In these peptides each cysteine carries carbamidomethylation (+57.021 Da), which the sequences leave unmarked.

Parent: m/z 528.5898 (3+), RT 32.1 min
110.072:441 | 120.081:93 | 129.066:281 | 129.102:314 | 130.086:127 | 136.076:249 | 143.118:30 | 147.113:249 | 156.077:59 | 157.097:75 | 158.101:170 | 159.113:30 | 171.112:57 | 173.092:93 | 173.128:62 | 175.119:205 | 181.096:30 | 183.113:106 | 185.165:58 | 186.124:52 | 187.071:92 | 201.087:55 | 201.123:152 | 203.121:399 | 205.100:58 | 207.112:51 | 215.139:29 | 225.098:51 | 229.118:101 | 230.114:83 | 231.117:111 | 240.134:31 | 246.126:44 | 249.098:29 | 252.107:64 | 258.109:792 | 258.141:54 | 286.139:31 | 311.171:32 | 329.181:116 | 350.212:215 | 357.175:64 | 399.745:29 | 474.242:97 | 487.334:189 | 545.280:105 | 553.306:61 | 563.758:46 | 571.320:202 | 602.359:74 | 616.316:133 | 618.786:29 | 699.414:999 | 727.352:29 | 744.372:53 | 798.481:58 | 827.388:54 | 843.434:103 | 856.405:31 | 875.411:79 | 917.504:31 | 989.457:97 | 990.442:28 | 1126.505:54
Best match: MVVQHNMQAANANR (high)
Calculated mass: 1582.7457 Da
Intensity explained: 23%
Cleavages seen: 9 of 13
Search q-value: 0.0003
Neutral mass: 1582.748 Da
Ions assigned:
m/z 110.072: imm. H
m/z 203.121: a2
m/z 175.119: y1
m/z 616.316: y6
m/z 231.117: b2
m/z 545.280: y5
m/z 474.242: y4
m/z 989.457: y9
m/z 875.411: y8
m/z 1126.505: y10
m/z 744.372: y7
m/z 563.758: y10++
m/z 727.352: y7-NH3

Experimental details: Experimental condition: organism: human gut metagenome; material: feces. Proteins were digested with trypsin. Mass spectrometer: Q Exactive HF.